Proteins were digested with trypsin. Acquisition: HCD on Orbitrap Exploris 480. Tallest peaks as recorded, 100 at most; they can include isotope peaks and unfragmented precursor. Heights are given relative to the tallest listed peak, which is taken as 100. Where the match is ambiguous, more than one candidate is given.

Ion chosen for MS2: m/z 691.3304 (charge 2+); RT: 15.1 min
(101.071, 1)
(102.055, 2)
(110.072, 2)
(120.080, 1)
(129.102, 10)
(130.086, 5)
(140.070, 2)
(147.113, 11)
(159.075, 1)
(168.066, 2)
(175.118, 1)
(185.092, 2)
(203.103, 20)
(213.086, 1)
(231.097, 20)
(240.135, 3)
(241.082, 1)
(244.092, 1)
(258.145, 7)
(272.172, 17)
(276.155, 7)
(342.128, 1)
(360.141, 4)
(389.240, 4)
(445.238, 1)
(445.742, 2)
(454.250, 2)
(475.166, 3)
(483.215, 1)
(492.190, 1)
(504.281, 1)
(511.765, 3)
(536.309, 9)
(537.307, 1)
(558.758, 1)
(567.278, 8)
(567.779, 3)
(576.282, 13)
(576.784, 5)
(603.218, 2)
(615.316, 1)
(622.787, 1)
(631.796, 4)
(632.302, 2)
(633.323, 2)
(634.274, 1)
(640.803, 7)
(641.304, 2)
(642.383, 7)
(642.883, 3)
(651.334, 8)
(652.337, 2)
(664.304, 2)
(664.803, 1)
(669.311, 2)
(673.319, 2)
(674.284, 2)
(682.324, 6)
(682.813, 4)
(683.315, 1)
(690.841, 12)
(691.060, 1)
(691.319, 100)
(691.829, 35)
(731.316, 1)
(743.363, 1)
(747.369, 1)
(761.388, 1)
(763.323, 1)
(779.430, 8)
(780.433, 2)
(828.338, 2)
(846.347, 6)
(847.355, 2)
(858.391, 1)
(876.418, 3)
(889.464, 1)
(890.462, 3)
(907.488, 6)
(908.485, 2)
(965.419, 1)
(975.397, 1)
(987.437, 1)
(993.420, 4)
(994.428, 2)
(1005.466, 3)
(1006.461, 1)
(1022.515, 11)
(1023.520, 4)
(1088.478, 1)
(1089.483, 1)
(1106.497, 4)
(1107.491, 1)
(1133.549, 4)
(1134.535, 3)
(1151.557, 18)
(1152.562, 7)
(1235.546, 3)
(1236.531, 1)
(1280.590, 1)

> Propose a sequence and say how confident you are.
TEEDQKDFLEK
ID confidence: almost certain
Runners-up: none in contention

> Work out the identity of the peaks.
147.113 (y1), 276.155 (y2), 389.240 (y3), 536.309 (y4), 651.334 (y5), 779.430 (y6), 907.488 (y7), 454.250 (y7++), 1022.515 (y8), 511.765 (y8++), 1151.557 (y9), 576.282 (y9++), 1280.590 (y10), 640.803 (y10++), 231.097 (b2), 360.141 (b3), 475.166 (b4), 731.316 (b6), 846.347 (b7), 993.420 (b8), 1106.497 (b9), 1235.546 (b10), 129.102 (y1-H2O), 130.086 (y1-NH3), 258.145 (y2-H2O), 633.323 (y5-H2O), 890.462 (y7-NH3), 445.238 (y7-H2O++), 1133.549 (y9-H2O), 1134.535 (y9-NH3), 567.278 (y9-H2O++), 631.796 (y10-H2O++), 213.086 (b2-H2O), 342.128 (b3-H2O), 828.338 (b7-H2O), 975.397 (b8-H2O), 1089.483 (b9-NH3), 203.103 (a2), 965.419 (a8), 682.324 (precursor-H2O++), 682.813 (precursor-NH3++), 244.092 (internal DQ), 504.281 (internal KDFL), 101.071 (imm(Q)), 102.055 (imm(E)), 120.080 (imm(F)), 537.307 (y4 isotope), 567.779 (y9-H2O++ isotope), 576.784 (y9++ isotope), 632.302 (y10-H2O++ isotope), 641.304 (y10++ isotope), 652.337 (y5 isotope), 683.315 (precursor-NH3++ isotope), 780.433 (y6 isotope), 847.355 (b7 isotope), 908.485 (y7 isotope), 994.428 (b8 isotope), 1023.520 (y8 isotope), 1152.562 (y9 isotope)

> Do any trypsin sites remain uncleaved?
Total missed: 1 (after K6).